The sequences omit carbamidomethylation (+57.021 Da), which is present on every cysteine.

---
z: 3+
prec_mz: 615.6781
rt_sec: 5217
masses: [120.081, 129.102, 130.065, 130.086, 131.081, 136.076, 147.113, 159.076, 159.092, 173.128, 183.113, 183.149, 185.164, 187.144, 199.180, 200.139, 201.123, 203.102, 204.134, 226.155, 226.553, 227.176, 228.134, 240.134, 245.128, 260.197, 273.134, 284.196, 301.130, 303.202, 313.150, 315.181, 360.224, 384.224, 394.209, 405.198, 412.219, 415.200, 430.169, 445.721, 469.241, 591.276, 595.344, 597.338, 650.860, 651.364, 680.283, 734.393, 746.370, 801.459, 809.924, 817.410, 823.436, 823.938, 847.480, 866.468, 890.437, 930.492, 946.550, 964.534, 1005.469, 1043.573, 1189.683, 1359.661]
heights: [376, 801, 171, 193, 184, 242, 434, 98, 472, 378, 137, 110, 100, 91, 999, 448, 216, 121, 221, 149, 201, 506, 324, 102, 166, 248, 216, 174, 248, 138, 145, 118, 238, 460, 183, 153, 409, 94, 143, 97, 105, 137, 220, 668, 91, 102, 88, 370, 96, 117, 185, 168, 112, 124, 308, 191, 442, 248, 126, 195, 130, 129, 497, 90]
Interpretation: ILNWEPKYDLEAIIK
P(correct): 99%
Next best: none found
Molecular formula: C88H137N19O24
Precursor error: +2.2 ppm
Intensity explained: 37%
Bond coverage: 7 of 14
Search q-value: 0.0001
Neutral mass: 1844.012 Da
Order taken from the database: N3-E5, P6-K7, Y8-A12
Ions assigned: 129.10 y1-H2O | 130.09 y1-NH3 | 136.08 immonium Y | 147.11 y1 | 159.09 immonium W | 187.14 y3++ | 199.18 a2 | 227.18 b2 | 260.20 y2 | 430.17 internal NWE | 595.34 y10++ | 650.86 y11-H2O++ | 651.36 y11-H2O++ M+1 | 746.37 internal PKYDLE | 809.92 y13++ | 866.47 y14++ | 964.53 y8 | 1189.68 y10
Probable second peptide in the scan: LGIVIGAGNLFR [z=2] - 284.20 b3 | 734.39 y7 | 847.48 y8 | 946.55 y9

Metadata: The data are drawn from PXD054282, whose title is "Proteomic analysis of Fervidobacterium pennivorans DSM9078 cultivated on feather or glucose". Organism: Fervidobacterium pennivorans DSM 9078. Recorded for this sample: strain: DSM 9078; genome: CP003260. Protease for the digest: trypsin. MS used: Orbitrap Exploris 480.